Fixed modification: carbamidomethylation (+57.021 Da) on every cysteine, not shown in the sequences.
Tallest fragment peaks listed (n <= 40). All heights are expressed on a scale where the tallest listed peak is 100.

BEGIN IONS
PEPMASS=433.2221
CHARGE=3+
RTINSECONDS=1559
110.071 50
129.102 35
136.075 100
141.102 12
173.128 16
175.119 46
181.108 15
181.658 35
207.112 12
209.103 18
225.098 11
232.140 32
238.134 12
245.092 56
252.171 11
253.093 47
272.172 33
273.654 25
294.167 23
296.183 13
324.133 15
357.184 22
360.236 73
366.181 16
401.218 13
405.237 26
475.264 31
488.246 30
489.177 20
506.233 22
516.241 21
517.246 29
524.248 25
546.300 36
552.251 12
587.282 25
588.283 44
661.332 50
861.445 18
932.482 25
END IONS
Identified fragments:
175.119: y1 +R
232.140: y2 +G
360.236: y3 +K
475.264: y4 +D
238.134: y4++
546.300: y5 +A
273.654: y5++
661.332: y6 +D
861.445: y8 +SI
932.482: y9 +A
357.184: y10+++ +H
366.181: b3 +IDH
524.248: b5 +AS
506.233: b5-H2O
324.133: int. DHA
110.071: immonium H
Suggested sequence: IDHASIDADKGR (confidence 99%)
Formula: C53H88N18O20
Explained intensity: 43%
Bond coverage: 10 of 11
Source protein: Probable oxidoreductase (Rv1774, O33177)
Measured neutral mass: 1296.644 Da
Stretches of unproven order: I1-D2

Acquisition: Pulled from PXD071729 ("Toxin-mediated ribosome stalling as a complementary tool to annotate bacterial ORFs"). The sample derives from Mycobacterium tuberculosis H37Rv. Digestion enzyme: trypsin. Acquired on Orbitrap Eclipse.